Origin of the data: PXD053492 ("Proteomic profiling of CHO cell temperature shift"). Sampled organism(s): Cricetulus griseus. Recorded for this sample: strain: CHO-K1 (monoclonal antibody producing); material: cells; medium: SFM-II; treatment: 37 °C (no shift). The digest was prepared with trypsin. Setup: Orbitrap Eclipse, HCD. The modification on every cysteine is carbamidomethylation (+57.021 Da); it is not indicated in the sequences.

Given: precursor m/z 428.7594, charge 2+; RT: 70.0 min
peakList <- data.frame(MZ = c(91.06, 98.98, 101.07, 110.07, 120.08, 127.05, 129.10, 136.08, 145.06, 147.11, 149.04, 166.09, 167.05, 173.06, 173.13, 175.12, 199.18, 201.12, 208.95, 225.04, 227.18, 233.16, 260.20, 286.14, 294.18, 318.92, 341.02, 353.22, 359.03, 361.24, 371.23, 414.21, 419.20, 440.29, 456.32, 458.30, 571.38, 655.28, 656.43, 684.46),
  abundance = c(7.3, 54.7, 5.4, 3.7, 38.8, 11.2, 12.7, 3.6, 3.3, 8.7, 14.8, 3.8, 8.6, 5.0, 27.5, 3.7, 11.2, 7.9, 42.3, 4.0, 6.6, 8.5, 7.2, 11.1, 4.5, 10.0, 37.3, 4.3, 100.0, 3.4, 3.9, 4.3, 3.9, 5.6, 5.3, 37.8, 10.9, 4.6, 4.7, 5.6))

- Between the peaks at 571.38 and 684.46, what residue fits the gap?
  Observed 113.08, residue mass 113.08, matched to leucine or isoleucine (L/I).

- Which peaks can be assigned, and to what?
  y1-H2O = 129.10, a2 = 145.06, y1 = 147.11, b2 = 173.06, y2 = 260.20, b3 = 286.14, y3 = 361.24, y4-H2O = 440.29, y4 = 458.30, y5 = 571.38, y6 = 684.46

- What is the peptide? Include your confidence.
  GDLIPTIK
Confidence: 0.99

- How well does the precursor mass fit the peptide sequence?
  With a calculated m/z of 428.7606, the error comes to -2.7 ppm.

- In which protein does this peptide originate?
  DNA replication complex GINS protein PSF1 (Gins1, A0A8C2LWP0), residues 56 to 63; it is shared, with other genes numbering 1.

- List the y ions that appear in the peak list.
  y1, y2, y3, y4, y5 and y6.

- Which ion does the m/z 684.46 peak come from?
  That peak, m/z 684.46, is y6: the last 6 residues (LIPTIK), charge 1+.